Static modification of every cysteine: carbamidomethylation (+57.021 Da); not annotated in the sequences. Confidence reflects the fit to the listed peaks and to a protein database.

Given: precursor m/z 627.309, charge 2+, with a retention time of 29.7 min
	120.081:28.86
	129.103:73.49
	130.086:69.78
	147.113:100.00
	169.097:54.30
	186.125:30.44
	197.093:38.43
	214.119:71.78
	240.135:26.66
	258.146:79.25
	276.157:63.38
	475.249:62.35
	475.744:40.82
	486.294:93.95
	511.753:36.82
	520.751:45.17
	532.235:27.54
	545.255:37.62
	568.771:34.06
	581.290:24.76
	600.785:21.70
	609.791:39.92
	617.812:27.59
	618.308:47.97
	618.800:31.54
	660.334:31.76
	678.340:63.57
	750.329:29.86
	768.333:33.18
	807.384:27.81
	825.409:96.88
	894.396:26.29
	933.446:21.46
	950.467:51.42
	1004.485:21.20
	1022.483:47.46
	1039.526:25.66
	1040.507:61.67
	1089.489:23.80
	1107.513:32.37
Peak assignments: none
Top candidate: unknown
Observed mass: 1252.603 Da

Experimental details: The sample comes from Homo sapiens. The study identifies proteins that interact with GPX4. A375 and 293T cells were infected with lentivirus encoding Flag-GPX4 or empty vector, and Flag-tagged complexes were enriched with anti-Flag magnetic beads and analysed by LC-MS/MS, with the empty vector as pull-down control in each cell line. The sample: strain: A375; material: cell lysate; genotype: empty vector; extract: anti-Flag immunoprecipitation. Digest: trypsin. Note that the data were acquired on LTQ Orbitrap with HCD fragmentation.